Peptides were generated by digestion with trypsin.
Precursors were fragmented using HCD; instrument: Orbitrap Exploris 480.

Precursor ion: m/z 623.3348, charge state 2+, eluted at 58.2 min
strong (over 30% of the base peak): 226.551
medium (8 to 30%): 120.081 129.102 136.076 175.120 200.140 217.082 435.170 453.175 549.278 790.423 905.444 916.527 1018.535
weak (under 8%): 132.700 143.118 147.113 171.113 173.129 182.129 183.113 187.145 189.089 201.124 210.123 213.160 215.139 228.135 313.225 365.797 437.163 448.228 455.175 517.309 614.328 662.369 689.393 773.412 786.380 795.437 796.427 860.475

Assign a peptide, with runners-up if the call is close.
QVLDQLTLC[Carbamidomethyl]R
ID confidence: near certain

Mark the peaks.
175.120 [y1], 448.228 [y3], 549.278 [y4], 662.369 [y5], 790.423 [y6], 905.444 [y7], 1018.535 [y8], 228.135 [b2], 773.412 [y6-NH3], 210.123 [b2-H2O], 200.140 [a2], 313.225 [a3], 614.328 [parent-H2O++]

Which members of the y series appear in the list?
y1, y3, y4, y5, y6, y7 and y8.

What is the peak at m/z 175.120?
The identity of the m/z 175.120 peak is y1: the last residue (R), charge 1+.